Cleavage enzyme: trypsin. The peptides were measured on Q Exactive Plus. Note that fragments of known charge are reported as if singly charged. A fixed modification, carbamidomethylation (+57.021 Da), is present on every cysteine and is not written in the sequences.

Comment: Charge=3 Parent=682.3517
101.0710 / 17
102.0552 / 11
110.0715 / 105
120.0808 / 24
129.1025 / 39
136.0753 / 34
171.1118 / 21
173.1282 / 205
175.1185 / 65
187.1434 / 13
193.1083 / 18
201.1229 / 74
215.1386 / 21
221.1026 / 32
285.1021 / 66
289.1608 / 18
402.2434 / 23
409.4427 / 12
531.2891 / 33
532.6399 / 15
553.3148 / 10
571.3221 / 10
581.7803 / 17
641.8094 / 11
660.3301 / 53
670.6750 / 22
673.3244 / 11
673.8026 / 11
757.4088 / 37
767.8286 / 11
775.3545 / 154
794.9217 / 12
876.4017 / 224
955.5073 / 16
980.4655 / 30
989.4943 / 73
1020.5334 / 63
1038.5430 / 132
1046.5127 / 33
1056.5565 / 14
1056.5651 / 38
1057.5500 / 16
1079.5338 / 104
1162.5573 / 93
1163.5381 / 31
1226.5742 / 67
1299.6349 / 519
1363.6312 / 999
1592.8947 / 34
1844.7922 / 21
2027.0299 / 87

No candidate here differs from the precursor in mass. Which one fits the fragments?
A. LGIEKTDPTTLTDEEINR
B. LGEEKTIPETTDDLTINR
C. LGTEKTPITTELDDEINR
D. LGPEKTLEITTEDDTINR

Choice A, LGIEKTDPTTLTDEEINR.

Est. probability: 0.99
Peak annotations: {"Imm-E": 102.06, "b2": 171.11, "y1": 175.12, "y2": 289.16, "y3": 402.24, "y4": 531.29, "y5": 660.33, "b7": 757.41, "y6": 775.35, "y7": 876.40, "b9": 955.51, "y8": 989.49, "b10-H2O": 1038.54, "b10": 1056.56}